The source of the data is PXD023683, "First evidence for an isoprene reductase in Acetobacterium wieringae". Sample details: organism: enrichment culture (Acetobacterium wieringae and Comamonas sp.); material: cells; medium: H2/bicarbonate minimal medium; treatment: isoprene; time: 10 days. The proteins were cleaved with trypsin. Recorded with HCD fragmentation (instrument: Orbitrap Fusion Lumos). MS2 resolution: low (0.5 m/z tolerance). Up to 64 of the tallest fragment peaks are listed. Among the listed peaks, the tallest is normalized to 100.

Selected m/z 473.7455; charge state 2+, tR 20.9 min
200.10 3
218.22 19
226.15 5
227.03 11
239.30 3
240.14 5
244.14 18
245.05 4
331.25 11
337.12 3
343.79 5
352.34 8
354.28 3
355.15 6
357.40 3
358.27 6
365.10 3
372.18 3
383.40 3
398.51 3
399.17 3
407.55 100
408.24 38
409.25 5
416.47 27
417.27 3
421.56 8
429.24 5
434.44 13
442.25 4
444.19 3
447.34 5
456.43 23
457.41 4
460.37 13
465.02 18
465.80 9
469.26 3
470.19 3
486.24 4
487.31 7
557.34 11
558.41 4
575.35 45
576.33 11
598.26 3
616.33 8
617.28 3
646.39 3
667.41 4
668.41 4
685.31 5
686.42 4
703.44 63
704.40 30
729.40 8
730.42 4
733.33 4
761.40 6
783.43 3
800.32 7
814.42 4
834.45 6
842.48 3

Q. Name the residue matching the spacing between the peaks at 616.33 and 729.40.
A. Observed 113.07, residue mass 113.08, matched to leucine or isoleucine (L/I).

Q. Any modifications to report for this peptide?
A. Nope.

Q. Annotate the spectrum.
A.
218.22	y_2
331.25	y_3
460.37	y_4
575.35	y_5
703.44	y_6
352.34	y_6++
416.47	y_7++
244.14	b_2
372.18	b_3
487.31	b_4
616.33	b_5
729.40	b_6
557.34	y_5-H2O
407.55	y_7-H2O++
226.15	b_2-H2O
227.03	b_2-NH3
354.28	b_3-H2O
355.15	b_3-NH3
469.26	b_4-H2O
598.26	b_5-H2O
783.43	b_7-NH3
465.02	precursor-H2O++
576.33	y_5 M+1
617.28	b_5 M+1
704.40	y_6 M+1
730.42	b_6 M+1

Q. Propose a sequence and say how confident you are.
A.
#1 DQKDELAK: firm

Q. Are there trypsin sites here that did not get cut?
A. The count is 1, after K3.

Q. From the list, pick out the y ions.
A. y2, y3, y4, y5, y6 and y7.

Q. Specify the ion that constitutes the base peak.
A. What appears at m/z 407.55 is y_7-H2O++, namely the last 7 residues (QKDELAK), charge 2+ after loss of water.

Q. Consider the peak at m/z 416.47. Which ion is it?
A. The ion observed at m/z 416.47 is y_7++. It represents the last 7 residues (QKDELAK), charge 2+.